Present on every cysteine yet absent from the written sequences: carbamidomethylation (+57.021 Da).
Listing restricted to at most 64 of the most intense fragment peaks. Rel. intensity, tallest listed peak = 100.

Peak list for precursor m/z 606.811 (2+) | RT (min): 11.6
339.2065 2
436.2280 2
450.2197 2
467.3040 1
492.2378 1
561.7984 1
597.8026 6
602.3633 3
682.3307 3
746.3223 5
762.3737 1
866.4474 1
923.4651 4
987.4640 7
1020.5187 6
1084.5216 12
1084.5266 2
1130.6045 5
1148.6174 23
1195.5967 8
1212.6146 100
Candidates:
1. KPGAIYM[Oxidation]GGFR, probability 90%
Modifications: oxidation on M7
Formula: C55H85N15O14S
Backbone bonds with an ion: 4 of 10
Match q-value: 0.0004
Organism: Akkermansia muciniphila
Order not fixed by the main ion series: G3-I5, Y6-M7, G8-R11
Peak labels: 436.2280 y4, 746.3223 y6, 987.4640 y9, 1084.5266 y10, 467.3040 b5, 682.3307 y6-CH4SO, 866.4474 y8-CH4SO, 923.4651 y9-CH4SO, 1020.5187 y10-CH4SO, 597.8026 precursor-H2O 2+, 1212.6146 precursor

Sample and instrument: Species of origin: Akkermansia muciniphila ATCC BAA-835. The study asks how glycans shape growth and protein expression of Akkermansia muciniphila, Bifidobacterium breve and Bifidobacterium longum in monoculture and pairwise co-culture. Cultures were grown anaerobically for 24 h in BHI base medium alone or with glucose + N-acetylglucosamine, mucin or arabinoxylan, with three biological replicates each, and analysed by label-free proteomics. Experimental condition: strain: ATCC BAA-835; treatment: monoculture; medium: BHI base medium; material: cell pellet; time: 24 h. The sample was digested using trypsin. Spectrometer: timsTOF Pro.